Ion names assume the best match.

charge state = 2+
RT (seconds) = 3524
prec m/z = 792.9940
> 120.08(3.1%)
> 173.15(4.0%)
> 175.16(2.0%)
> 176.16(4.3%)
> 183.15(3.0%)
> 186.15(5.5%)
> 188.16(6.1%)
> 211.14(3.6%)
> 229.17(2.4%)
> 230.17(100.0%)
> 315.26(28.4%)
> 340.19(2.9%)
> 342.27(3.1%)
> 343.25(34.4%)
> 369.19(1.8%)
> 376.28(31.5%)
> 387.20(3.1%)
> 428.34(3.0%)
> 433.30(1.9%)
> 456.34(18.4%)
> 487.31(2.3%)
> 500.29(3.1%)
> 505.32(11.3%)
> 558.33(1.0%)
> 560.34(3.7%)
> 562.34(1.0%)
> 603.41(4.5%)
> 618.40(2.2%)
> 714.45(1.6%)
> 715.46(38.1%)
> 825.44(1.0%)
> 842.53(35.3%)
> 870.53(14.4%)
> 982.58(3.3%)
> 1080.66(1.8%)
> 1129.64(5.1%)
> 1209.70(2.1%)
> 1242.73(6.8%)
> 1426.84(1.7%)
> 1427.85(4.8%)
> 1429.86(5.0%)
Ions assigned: {"y1": 376.28, "y2": 505.32, "y3": 618.40, "y4": 715.46, "y7": 982.58, "y8": 1129.64, "y9": 1242.73, "b1": 343.25, "b2": 456.34, "b3": 603.41, "b6": 870.53, "b8": 1080.66, "b9": 1209.70, "y2-H2O": 487.31, "a1": 315.26, "a2": 428.34, "a6": 842.53, "IP-CO internal": 183.15, "IP internal": 211.14, "PLE internal": 340.19, "imm F": 120.08, "whole tag": 230.17}
Peptide: [TMT6plex]-ILFD[Dehydrated]GIPLEK[TMT6plex]
Confidence: 0.85
Bond coverage: 7 of 9 | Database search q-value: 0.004 | From protein: Methylmalonyl-CoA mutase, mitochondrial (Mmut, P16332) | Neutral mass: 1583.973 Da | Residues whose order the peaks leave open: D4-I6

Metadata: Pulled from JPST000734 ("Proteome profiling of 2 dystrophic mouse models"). Sample species: Mus musculus. The sample: strain: C57BL/6 background; material: tibialis anterior muscle; health: mixed: healthy and Duchenne muscular dystrophy models; time: 80 weeks of age; multiplexed genotypes: wild type, mdx, mdx52 (3 mice each); fraction: IEF fraction 45. The proteins underwent trypsin digestion. The mass spectrometer used was Q Exactive, with HCD as the fragmentation method.